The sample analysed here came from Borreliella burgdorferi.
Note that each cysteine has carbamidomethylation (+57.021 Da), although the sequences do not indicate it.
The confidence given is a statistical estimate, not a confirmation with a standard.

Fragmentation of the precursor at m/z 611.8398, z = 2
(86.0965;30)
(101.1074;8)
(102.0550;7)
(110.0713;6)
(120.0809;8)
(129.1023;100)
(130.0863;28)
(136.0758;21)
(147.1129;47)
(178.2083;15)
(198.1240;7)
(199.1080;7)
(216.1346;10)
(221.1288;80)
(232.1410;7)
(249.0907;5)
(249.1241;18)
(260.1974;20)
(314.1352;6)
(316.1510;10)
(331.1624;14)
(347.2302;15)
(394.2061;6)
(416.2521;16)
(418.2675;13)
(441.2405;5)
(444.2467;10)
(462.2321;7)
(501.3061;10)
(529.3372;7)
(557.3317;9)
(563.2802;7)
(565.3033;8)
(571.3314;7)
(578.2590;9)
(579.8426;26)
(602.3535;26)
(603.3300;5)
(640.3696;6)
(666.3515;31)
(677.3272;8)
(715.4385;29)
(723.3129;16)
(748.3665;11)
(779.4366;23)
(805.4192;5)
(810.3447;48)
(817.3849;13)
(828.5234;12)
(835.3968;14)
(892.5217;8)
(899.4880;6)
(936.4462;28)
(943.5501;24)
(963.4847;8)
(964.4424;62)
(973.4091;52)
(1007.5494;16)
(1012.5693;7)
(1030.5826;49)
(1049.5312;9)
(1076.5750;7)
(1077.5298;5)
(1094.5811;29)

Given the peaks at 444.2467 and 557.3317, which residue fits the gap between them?
Peak-to-peak difference 113.0850; matches leucine or isoleucine (L/I), residue mass 113.0841.

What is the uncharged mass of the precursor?
Neutral mass = 2 × (m/z − 1.00728) = 1221.665 Da.

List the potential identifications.
KSDIITM(+15.99)ASIK
Chance of being right: 99%

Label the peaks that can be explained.
147.1129: y1, 260.1974: y2, 347.2302: y3, 418.2675: y4, 565.3033: y5, 666.3515: y6, 779.4366: y7, 892.5217: y8, 1007.5494: y9, 1094.5811: y10, 216.1346: b2, 331.1624: b3, 444.2467: b4, 557.3317: b5, 805.4192: b7, 963.4847: b9, 1076.5750: b10, 129.1023: y1-H2O, 130.0863: y1-NH3, 501.3061: y5-CH4SO, 602.3535: y6-CH4SO, 715.4385: y7-CH4SO, 828.5234: y8-CH4SO, 943.5501: y9-CH4SO, 1030.5826: y10-CH4SO, 198.1240: b2-H2O, 199.1080: b2-NH3, 314.1352: b3-NH3, 640.3696: b6-H2O, 394.2061: b7-H2O++, 899.4880: b9-CH4SO, 1012.5693: b10-CH4SO, 101.1074: a1, 416.2521: a4, 529.3372: a5, 579.8426: precursor-CH4SO++, 603.3300: precursor-NH3++, 316.1510: int SDI, 86.0965: immonium L/I

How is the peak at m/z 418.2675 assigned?
Peak m/z 418.2675 -> y4: the last 4 residues (ASIK), charge 1+.